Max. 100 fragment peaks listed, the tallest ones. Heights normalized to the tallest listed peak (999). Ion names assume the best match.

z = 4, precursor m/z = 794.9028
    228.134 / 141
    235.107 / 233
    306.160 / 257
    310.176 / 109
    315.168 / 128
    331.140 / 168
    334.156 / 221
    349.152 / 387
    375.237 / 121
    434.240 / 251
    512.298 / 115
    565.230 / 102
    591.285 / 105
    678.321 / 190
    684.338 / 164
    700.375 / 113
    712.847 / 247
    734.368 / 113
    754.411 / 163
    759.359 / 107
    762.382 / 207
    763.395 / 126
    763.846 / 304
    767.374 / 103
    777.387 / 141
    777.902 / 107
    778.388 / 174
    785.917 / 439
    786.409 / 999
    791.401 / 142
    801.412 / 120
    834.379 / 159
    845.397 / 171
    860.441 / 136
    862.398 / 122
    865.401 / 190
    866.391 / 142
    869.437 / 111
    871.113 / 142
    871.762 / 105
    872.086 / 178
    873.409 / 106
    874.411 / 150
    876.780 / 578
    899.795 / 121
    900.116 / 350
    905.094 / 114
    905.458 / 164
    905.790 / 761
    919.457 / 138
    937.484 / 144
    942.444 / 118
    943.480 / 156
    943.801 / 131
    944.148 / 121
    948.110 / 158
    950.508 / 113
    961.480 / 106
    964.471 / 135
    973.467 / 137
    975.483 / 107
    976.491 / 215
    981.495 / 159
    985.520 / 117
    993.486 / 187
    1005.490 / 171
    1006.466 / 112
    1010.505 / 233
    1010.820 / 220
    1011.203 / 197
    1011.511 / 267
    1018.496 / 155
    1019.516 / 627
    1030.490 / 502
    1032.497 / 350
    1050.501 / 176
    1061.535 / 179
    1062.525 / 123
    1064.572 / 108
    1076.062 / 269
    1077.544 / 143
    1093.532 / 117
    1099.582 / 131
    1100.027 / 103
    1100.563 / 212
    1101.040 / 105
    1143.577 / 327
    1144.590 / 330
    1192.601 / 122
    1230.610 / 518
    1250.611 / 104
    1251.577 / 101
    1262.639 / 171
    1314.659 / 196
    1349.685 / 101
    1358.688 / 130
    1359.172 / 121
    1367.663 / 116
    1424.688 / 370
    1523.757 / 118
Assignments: {"y3": 375.237, "y4": 512.298, "y7": 973.467, "y8": 1030.490, "y9": 1143.577, "y10": 1230.610, "y11": 1367.663, "y11^2": 684.338, "y12": 1424.688, "y12^2": 712.847, "y13": 1523.757, "y13^2": 762.382, "y16^2": 919.457, "y18^2": 1019.516, "y19^2": 1076.062, "y20^2": 1144.590, "y20^3": 763.395, "y21^3": 801.412, "y23^2": 1314.659, "y23^3": 876.780, "y24^3": 905.790, "y25^3": 943.480, "y26^3": 981.495, "y27^3": 1010.505, "b2": 235.107, "b3": 349.152, "b17^2": 905.458, "y21-H2O^2": 1192.601, "b3-H2O": 331.140, "internal-NI": 228.134, "internal-SNI": 315.168, "internal-PENHIS": 678.321}
Best hit: FSNISPENHISLTNVVGHSLGC(pam)TWHSLR [0.70]
Measured neutral mass: 3175.582 Da

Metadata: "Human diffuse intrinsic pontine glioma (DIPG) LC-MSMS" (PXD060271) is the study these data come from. Species of origin: Homo sapiens. Sample conditions: material: cells; extract: anti-Flag immunoprecipitation. Protein digestion was performed with trypsin. These are HCD spectra acquired on Q Exactive HF.